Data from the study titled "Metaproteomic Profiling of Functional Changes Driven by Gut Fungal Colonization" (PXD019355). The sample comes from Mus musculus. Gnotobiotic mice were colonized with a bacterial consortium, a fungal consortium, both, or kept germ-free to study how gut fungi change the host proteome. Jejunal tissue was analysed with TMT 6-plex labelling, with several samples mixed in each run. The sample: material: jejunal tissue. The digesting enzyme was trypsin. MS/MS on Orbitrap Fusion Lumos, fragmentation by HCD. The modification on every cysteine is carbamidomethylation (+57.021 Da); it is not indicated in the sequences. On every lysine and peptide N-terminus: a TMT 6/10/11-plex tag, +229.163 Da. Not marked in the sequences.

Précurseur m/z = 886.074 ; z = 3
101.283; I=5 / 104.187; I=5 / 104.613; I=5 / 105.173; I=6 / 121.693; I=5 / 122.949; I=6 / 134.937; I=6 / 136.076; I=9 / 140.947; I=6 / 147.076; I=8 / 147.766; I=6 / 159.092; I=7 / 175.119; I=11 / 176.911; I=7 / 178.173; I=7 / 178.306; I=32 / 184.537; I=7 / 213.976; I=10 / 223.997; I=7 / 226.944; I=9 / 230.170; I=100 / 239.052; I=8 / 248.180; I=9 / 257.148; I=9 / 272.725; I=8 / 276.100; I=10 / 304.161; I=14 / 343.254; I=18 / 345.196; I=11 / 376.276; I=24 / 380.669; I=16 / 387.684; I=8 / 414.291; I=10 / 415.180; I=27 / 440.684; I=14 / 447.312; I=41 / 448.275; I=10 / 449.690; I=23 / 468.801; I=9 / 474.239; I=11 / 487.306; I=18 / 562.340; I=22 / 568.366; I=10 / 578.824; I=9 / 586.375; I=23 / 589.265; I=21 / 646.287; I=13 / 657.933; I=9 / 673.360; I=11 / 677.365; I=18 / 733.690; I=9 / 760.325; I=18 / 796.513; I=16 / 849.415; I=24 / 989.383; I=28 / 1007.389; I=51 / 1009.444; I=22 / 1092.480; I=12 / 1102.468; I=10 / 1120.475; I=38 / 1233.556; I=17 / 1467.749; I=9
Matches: {"DEDGNCSLIISDVCGDDDAK": "99%"}
Modified residues: only the fixed ones
Chemical formula: C101[13C]8H176N26[15N]2O44S2
Bond coverage: 14 of 19
From protein: Myosin light chain kinase, smooth muscle (Mylk, Q6PDN3)
Location: 1882-1901
Protein's organism: Mus musculus
Measured neutral mass: 2655.200 Da
Residues whose order the peaks leave open: C6-S7, I10-V13, G15-D16
Matched peaks:
101.283; I=5 [?] / 104.187; I=5 [?] / 104.613; I=5 [?] / 105.173; I=6 [?] / 121.693; I=5 [?] / 122.949; I=6 [?] / 134.937; I=6 [?] / 136.076; I=9 [?] / 140.947; I=6 [?] / 147.076; I=8 [?] / 147.766; I=6 [?] / 159.092; I=7 [?] / 175.119; I=11 [?] / 176.911; I=7 [?] / 178.173; I=7 [?] / 178.306; I=32 [?] / 184.537; I=7 [?] / 213.976; I=10 [?] / 223.997; I=7 [?] / 226.944; I=9 [?] / 230.170; I=100 [tag ion] / 239.052; I=8 [?] / 248.180; I=9 [?] / 257.148; I=9 [?] / 272.725; I=8 [?] / 276.100; I=10 [?] / 304.161; I=14 [?] / 343.254; I=18 [?] / 345.196; I=11 [b1] / 376.276; I=24 [y1] / 380.669; I=16 [?] / 387.684; I=8 [?] / 414.291; I=10 [?] / 415.180; I=27 [?] / 440.684; I=14 [?] / 447.312; I=41 [y2] / 448.275; I=10 [?] / 449.690; I=23 [?] / 468.801; I=9 [?] / 474.239; I=11 [b2] / 487.306; I=18 [?] / 562.340; I=22 [y3] / 568.366; I=10 [?] / 578.824; I=9 [?] / 586.375; I=23 [?] / 589.265; I=21 [b3] / 646.287; I=13 [b4] / 657.933; I=9 [?] / 673.360; I=11 [?] / 677.365; I=18 [y4] / 733.690; I=9 [?] / 760.325; I=18 [b5] / 796.513; I=16 [?] / 849.415; I=24 [y6] / 989.383; I=28 [b7-18] / 1007.389; I=51 [b7] / 1009.444; I=22 [y7] / 1092.480; I=12 [a8] / 1102.468; I=10 [b8-18] / 1120.475; I=38 [b8] / 1233.556; I=17 [b9] / 1467.749; I=9 [?]